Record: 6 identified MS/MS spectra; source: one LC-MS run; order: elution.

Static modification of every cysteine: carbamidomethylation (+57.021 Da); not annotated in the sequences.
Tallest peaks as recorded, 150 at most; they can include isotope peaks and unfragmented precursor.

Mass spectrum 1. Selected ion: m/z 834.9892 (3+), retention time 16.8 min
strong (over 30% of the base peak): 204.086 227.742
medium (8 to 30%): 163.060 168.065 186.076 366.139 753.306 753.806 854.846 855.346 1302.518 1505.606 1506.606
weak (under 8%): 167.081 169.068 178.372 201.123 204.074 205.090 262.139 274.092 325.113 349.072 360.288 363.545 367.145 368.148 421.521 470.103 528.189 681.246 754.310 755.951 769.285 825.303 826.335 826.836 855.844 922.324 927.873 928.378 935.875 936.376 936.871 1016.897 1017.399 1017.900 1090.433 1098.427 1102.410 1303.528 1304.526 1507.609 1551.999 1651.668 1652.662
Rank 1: VTYN[Glycan:HexNAc2Hex4Fuc1]GSSCGDDK
Reliability: 0.90
Alternatives: -
Assigned peaks: 168.065 oxonium HexNAc-2H2O, 169.068 oxonium HexNAc-2H2O isotope, 186.076 oxonium HexNAc-H2O, 201.123 b(2), 204.086 oxonium HexNAc, 205.090 oxonium HexNAc isotope, 262.139 y(2), 366.139 oxonium HexHexNAc, 367.145 oxonium HexHexNAc isotope, 528.189 oxonium Hex2HexNAc, 681.246 y(6), 753.306 Y1++, 753.806 Y1++ isotope, 754.310 Y1++ 2nd isotope, 825.303 y(8), 826.335 Y1+Fuc++, 826.836 Y1+Fuc++ isotope, 854.846 Y2++, 855.346 Y2++ isotope, 855.844 Y2++ 2nd isotope, 922.324 y(9)-NH3, 927.873 Y2+Fuc++, 928.378 Y2+Fuc++ isotope, 935.875 Y3++, 936.376 Y3++ isotope, 936.871 Y3++ 2nd isotope, 1016.897 Y4++, 1017.399 Y4++ isotope, 1017.900 Y4++ 2nd isotope, 1102.410 y(10), 1302.518 Y0, 1303.528 Y0 isotope, 1304.526 Y0 2nd isotope, 1505.606 Y1, 1506.606 Y1 isotope, 1507.609 Y1 2nd isotope, 1651.668 Y1+Fuc, 1652.662 Y1+Fuc isotope

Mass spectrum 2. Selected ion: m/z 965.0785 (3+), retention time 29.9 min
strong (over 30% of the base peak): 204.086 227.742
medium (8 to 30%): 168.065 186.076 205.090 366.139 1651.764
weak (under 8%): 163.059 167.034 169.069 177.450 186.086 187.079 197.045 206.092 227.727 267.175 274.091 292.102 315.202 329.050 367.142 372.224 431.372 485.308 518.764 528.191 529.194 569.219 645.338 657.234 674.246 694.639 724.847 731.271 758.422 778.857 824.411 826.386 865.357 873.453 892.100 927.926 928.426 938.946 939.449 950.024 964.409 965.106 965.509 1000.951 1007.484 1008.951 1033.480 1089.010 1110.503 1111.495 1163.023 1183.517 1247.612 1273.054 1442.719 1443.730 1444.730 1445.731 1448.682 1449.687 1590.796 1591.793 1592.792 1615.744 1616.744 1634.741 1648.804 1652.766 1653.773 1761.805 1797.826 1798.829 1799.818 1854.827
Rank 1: N[Glycan:HexNAc4Hex3Fuc1]STLCDLCIGPAK
Reliability: 0.90
Alternatives: -
Assigned peaks: 168.065 oxonium HexNAc-2H2O, 169.069 oxonium HexNAc-2H2O isotope, 186.076 oxonium HexNAc-H2O, 187.079 oxonium HexNAc-H2O isotope, 204.086 oxonium HexNAc, 205.090 oxonium HexNAc isotope, 206.092 oxonium HexNAc 2nd isotope, 366.139 oxonium HexHexNAc, 367.142 oxonium HexHexNAc isotope, 372.224 y(4), 528.191 oxonium Hex2HexNAc, 529.194 oxonium Hex2HexNAc isotope, 645.338 y(6), 724.847 Y0++, 758.422 y(7), 826.386 Y1++, 873.453 y(8), 927.926 Y2++, 928.426 Y2++ isotope, 1000.951 Y2+Fuc++, 1008.951 Y3++, 1033.480 y(9), 1247.612 y(11), 1448.682 Y0, 1449.687 Y0 isotope, 1651.764 Y1, 1652.766 Y1 isotope, 1653.773 Y1 2nd isotope, 1797.826 Y1+Fuc, 1798.829 Y1+Fuc isotope, 1799.818 Y1+Fuc 2nd isotope

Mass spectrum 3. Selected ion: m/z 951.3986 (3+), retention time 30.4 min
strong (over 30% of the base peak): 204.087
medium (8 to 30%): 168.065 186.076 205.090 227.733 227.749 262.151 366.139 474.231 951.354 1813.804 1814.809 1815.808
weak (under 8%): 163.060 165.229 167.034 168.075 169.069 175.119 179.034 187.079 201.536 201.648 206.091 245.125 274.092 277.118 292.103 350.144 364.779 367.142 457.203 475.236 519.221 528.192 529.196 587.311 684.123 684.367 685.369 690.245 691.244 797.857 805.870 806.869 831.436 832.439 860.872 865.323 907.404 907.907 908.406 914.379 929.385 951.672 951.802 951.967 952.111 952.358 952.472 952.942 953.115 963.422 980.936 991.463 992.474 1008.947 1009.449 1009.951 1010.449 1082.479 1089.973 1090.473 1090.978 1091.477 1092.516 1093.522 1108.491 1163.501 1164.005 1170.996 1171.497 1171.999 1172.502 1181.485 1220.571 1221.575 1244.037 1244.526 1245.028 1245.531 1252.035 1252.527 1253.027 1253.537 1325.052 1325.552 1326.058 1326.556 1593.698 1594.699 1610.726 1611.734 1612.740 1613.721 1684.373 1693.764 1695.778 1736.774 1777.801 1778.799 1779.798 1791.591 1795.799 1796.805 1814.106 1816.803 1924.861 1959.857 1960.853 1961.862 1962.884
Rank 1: FEN[Glycan:HexNAc3Hex3Fuc1]QTCFPLPDSR
Reliability: 0.90
Alternatives: -
Assigned peaks: 168.065 oxonium HexNAc-2H2O, 169.069 oxonium HexNAc-2H2O isotope, 175.119 y(1), 186.076 oxonium HexNAc-H2O, 187.079 oxonium HexNAc-H2O isotope, 204.087 oxonium HexNAc, 205.090 oxonium HexNAc isotope, 206.091 oxonium HexNAc 2nd isotope, 262.151 y(2), 366.139 oxonium HexHexNAc, 367.142 oxonium HexHexNAc isotope, 457.203 y(4)-NH3, 474.231 y(4), 475.236 y(4) isotope, 528.192 oxonium Hex2HexNAc, 529.196 oxonium Hex2HexNAc isotope, 684.367 y(6), 685.369 y(6) isotope, 805.870 Y0++, 831.436 y(7), 832.439 y(7) isotope, 907.404 Y1++, 907.907 Y1++ isotope, 908.406 Y1++ 2nd isotope, 991.463 y(8), 992.474 y(8) isotope, 1008.947 Y2++, 1009.449 Y2++ isotope, 1009.951 Y2++ 2nd isotope, 1010.449 Y2++ 3rd isotope, 1089.973 Y3++, 1090.473 Y3++ isotope, 1090.978 Y3++ 2nd isotope, 1091.477 Y3++ 3rd isotope, 1092.516 y(9), 1093.522 y(9) isotope, 1170.996 Y4++, 1171.497 Y4++ isotope, 1171.999 Y4++ 2nd isotope, 1172.502 Y4++ 3rd isotope, 1252.035 Y5++, 1252.527 Y5++ isotope, 1253.027 Y5++ 2nd isotope, 1253.537 Y5++ 3rd isotope, 1610.726 Y0, 1611.734 Y0 isotope, 1612.740 Y0 2nd isotope, 1813.804 Y1, 1814.809 Y1 isotope, 1815.808 Y1 2nd isotope, 1816.803 Y1 3rd isotope, 1959.857 Y1+Fuc, 1960.853 Y1+Fuc isotope, 1961.862 Y1+Fuc 2nd isotope

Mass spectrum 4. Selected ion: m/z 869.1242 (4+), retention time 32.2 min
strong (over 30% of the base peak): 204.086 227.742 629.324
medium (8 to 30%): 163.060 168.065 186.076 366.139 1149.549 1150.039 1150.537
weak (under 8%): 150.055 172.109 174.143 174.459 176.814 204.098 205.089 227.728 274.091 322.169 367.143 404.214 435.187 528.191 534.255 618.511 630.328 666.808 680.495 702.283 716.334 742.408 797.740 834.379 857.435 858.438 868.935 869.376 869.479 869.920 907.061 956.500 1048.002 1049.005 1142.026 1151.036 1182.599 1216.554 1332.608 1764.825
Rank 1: AEYAVAN[Glycan:HexNAc2Hex6]DTGFVDIPQQEK
Reliability: 0.90
Alternatives: -
Assigned peaks: 168.065 oxonium HexNAc-2H2O, 186.076 oxonium HexNAc-H2O, 204.086 oxonium HexNAc, 205.089 oxonium HexNAc isotope, 366.139 oxonium HexHexNAc, 367.143 oxonium HexHexNAc isotope, 404.214 y(3), 435.187 b(4), 528.191 oxonium Hex2HexNAc, 534.255 b(5), 629.324 y(5), 630.328 y(5) isotope, 742.408 y(6), 857.435 y(7), 858.438 y(7) isotope, 956.500 y(8), 1048.002 Y0++, 1149.549 Y1++

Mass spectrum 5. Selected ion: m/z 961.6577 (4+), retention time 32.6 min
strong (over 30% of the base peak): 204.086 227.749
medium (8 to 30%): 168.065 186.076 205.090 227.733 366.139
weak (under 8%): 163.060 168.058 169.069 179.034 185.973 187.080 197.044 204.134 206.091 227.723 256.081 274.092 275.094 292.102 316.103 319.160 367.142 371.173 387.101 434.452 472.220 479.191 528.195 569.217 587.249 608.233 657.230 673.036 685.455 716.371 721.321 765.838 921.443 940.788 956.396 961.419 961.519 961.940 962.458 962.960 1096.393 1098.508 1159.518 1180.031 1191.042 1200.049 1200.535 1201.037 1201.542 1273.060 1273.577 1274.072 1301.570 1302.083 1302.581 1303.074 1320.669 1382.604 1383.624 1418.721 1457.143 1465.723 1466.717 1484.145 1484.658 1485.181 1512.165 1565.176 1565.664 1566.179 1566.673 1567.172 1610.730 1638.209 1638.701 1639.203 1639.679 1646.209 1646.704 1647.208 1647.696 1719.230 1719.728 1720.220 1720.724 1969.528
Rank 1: CPLTDPQVSNYSLIECDGK with an N-glycan of about 1648 Da, composition not settled
Reliability: 0.90
Alternatives: -
Assigned peaks: 168.065 oxonium HexNAc-2H2O, 169.069 oxonium HexNAc-2H2O isotope, 186.076 oxonium HexNAc-H2O, 187.080 oxonium HexNAc-H2O isotope, 204.086 oxonium HexNAc, 204.134 y(2), 205.090 oxonium HexNAc isotope, 206.091 oxonium HexNAc 2nd isotope, 366.139 oxonium HexHexNAc, 367.142 oxonium HexHexNAc isotope, 371.173 b(3), 472.220 b(4), 479.191 y(4), 528.195 oxonium Hex2HexNAc, 587.249 b(5), 608.233 y(5), 721.321 y(6), 921.443 y(8), 1098.508 Y0++, 1200.049 Y1++, 1273.060 Y1+Fuc++, 1301.570 Y2++, 1302.083 Y2++ isotope, 1302.581 Y2++ 2nd isotope, 1303.074 Y2++ 3rd isotope, 1382.604 Y3++

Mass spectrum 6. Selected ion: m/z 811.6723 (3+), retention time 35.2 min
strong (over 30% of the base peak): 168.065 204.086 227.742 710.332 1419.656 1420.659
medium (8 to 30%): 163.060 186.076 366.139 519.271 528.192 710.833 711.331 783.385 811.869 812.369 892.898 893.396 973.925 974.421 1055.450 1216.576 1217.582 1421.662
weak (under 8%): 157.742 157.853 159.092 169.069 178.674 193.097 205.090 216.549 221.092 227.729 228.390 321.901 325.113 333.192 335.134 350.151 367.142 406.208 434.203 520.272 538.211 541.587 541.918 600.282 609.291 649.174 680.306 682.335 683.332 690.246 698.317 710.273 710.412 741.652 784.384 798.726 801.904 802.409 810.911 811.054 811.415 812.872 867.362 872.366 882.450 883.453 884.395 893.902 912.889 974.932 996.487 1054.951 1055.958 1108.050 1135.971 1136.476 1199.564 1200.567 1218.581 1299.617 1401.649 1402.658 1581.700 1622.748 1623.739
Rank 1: GYN[Glycan:HexNAc2Hex5]VTYWWK
Reliability: 0.90
Alternatives: -
Assigned peaks: 159.092 immonium W, 168.065 oxonium HexNAc-2H2O, 169.069 oxonium HexNAc-2H2O isotope, 186.076 oxonium HexNAc-H2O, 193.097 a(2), 204.086 oxonium HexNAc, 205.090 oxonium HexNAc isotope, 221.092 b(2), 333.192 y(2), 335.134 b(3), 350.151 internal YW, 366.139 oxonium HexHexNAc, 367.142 oxonium HexHexNAc isotope, 406.208 a(4), 434.203 b(4), 519.271 y(3), 520.272 y(3) isotope, 528.192 oxonium Hex2HexNAc, 541.587 Y2+++, 541.918 Y2+++ isotope, 680.306 b(6)-H2O, 682.335 y(4), 698.317 b(6), 710.332 Y1++, 710.833 Y1++ isotope, 711.331 Y1++ 2nd isotope, 783.385 y(5), 784.384 y(5) isotope, 867.362 b(7)-NH3, 882.450 y(6), 883.453 y(6) isotope, 884.395 b(7), 892.898 Y3++, 893.396 Y3++ isotope, 893.902 Y3++ 2nd isotope, 973.925 Y4++, 974.421 Y4++ isotope, 996.487 y(7), 1054.951 Y5++, 1055.450 Y5++ isotope, 1055.958 Y5++ 2nd isotope, 1216.576 Y0, 1217.582 Y0 isotope, 1218.581 Y0 2nd isotope, 1419.656 Y1, 1420.659 Y1 isotope, 1421.662 Y1 2nd isotope, 1622.748 Y2, 1623.739 Y2 isotope

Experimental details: The digest was prepared with trypsin. Precursors were fragmented using HCD.